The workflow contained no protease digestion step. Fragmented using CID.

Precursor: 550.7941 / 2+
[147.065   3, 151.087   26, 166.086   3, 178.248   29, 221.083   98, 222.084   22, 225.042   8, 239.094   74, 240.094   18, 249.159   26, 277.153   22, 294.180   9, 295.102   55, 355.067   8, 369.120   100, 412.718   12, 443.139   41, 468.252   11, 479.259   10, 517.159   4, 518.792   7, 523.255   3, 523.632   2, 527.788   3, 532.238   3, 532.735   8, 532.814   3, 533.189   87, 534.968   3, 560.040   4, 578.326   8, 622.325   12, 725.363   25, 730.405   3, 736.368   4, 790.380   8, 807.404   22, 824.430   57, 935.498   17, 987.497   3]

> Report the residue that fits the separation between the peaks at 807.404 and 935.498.
With a residue mass of 128.095, lysine (K) matches the gap of 128.094.

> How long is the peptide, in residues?
The peptide has 9 residues.

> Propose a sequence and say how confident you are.
LYVM[+15.9949]VNAKF 99%

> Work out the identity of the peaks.
166.086 -> y1, 294.180 -> y2, 479.259 -> y4, 578.326 -> y5, 725.363 -> y6, 824.430 -> y7, 412.718 -> y7++, 987.497 -> y8, 277.153 -> b2, 523.255 -> b4, 622.325 -> b5, 736.368 -> b6, 807.404 -> b7, 935.498 -> b8, 468.252 -> b8++, 790.380 -> b7-NH3, 249.159 -> a2, 518.792 -> p-CH4SO++

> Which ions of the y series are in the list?
y1, y2, y4, y5, y6, y7 and y8.